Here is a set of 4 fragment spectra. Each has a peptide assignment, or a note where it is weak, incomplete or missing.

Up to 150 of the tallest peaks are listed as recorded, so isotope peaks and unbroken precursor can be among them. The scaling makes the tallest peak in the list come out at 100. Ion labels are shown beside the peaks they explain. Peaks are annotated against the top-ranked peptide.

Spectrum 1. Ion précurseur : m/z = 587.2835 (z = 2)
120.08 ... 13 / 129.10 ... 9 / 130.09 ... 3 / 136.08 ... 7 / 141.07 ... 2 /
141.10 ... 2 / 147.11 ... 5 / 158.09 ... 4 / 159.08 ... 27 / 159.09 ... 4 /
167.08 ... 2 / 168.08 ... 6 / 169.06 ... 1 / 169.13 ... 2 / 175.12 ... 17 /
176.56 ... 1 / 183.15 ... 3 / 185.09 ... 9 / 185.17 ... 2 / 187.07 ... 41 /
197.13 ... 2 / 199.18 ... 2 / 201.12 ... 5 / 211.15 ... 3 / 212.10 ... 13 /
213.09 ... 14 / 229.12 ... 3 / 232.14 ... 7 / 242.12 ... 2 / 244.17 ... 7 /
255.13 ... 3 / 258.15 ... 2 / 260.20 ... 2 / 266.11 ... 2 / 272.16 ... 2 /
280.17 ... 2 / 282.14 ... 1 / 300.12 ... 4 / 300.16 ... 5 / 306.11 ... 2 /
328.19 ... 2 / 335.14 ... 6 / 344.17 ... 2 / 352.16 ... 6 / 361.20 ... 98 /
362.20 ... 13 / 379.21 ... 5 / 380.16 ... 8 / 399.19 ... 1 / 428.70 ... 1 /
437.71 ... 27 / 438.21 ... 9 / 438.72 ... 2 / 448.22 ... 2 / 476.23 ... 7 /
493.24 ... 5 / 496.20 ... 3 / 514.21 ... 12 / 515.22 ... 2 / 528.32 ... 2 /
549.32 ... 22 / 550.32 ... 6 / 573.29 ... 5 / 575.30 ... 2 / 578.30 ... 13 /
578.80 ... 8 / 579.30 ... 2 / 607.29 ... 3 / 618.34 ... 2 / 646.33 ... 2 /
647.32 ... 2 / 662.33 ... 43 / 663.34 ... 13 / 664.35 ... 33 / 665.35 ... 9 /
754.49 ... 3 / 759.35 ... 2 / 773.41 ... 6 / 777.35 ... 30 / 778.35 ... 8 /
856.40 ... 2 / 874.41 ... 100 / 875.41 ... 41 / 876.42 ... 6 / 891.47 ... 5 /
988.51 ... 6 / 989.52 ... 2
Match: unassigned

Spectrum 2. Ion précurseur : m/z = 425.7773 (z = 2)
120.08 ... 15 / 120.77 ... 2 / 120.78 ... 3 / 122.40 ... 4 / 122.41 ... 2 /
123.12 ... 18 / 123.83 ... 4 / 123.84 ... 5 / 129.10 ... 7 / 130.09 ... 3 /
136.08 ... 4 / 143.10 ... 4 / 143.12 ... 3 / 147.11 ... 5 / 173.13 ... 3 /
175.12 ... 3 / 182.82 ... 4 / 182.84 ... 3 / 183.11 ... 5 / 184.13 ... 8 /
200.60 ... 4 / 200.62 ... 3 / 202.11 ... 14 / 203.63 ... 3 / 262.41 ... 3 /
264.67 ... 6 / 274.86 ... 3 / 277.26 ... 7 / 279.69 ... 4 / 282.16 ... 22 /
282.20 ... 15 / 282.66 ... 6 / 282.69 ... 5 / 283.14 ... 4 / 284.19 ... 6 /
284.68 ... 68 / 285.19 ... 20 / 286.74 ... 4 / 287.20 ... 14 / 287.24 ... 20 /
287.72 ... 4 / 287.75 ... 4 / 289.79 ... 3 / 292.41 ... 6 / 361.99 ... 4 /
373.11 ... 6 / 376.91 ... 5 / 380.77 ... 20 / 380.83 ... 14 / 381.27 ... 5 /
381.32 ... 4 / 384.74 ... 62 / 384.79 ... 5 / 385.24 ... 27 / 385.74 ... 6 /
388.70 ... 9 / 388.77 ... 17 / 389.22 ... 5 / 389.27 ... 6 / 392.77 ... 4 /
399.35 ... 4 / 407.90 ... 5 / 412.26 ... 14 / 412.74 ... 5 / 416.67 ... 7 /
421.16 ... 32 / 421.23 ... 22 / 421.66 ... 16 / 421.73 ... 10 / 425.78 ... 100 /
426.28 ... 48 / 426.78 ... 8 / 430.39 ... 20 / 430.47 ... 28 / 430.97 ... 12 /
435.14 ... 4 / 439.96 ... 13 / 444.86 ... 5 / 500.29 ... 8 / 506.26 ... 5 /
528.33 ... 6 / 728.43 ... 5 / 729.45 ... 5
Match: unassigned

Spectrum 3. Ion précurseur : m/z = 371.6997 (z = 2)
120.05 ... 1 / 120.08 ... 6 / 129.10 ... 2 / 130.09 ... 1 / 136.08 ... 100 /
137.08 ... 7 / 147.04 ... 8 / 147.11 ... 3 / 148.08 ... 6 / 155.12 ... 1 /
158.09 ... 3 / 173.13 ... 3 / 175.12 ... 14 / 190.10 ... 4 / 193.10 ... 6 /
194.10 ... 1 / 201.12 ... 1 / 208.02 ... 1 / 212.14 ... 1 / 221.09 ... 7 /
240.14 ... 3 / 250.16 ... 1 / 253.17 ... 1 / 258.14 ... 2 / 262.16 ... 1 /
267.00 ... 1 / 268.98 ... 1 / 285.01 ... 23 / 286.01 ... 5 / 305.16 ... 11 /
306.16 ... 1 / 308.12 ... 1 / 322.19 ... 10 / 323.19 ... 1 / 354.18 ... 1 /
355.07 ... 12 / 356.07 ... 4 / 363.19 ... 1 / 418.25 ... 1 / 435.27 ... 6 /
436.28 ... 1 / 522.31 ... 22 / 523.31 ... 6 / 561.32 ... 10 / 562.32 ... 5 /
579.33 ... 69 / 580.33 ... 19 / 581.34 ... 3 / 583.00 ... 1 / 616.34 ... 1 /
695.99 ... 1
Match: unidentified

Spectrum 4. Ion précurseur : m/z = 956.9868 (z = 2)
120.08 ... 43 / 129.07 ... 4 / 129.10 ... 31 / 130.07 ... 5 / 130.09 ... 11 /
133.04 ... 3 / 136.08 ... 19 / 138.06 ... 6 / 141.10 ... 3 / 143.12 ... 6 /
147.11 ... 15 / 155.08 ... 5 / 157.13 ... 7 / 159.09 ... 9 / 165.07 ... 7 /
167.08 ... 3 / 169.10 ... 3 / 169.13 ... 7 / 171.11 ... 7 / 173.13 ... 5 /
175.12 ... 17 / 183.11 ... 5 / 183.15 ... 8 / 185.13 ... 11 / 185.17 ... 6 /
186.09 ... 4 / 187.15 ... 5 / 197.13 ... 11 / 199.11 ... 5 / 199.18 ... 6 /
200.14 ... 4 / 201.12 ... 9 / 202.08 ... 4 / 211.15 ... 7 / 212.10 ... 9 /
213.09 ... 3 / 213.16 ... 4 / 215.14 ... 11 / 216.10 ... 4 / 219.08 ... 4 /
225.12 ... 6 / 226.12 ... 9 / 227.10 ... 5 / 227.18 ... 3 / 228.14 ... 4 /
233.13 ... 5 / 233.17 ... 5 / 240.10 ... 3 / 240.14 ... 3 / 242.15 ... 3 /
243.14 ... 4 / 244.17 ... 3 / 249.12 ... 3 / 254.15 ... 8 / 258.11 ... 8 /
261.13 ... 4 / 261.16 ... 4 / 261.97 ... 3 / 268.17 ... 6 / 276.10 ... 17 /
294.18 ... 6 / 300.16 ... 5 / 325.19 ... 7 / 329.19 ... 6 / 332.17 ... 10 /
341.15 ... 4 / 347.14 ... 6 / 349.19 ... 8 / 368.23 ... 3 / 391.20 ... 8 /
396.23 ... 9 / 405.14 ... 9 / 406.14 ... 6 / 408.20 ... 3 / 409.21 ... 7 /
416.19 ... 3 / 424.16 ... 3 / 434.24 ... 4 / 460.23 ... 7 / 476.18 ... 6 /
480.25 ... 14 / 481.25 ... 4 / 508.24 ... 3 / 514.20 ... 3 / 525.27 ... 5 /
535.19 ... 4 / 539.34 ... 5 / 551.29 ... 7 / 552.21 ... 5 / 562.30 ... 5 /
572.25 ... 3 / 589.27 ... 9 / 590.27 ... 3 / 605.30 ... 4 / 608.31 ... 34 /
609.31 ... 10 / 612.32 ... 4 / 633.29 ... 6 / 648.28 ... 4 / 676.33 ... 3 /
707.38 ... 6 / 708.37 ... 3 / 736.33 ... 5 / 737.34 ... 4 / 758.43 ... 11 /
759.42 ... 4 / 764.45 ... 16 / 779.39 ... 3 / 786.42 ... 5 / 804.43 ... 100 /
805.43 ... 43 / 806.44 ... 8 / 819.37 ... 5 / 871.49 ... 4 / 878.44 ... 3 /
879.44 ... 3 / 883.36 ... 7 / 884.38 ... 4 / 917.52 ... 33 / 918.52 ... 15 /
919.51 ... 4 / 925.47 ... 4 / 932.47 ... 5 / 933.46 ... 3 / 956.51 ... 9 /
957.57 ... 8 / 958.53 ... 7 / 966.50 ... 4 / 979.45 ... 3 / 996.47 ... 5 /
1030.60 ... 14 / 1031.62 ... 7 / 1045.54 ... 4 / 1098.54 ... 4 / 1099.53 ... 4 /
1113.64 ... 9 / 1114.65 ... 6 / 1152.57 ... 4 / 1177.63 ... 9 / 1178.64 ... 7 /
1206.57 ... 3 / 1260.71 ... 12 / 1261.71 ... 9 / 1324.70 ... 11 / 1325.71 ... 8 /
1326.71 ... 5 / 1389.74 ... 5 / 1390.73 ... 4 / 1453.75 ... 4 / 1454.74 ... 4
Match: not identified

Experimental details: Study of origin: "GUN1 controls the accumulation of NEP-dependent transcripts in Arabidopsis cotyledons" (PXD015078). This sample is of Arabidopsis thaliana origin. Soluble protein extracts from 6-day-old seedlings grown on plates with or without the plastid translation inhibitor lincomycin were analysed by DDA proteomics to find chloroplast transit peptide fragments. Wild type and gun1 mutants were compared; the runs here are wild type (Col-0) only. enzyme=trypsin. Spectra were acquired on Q Exactive.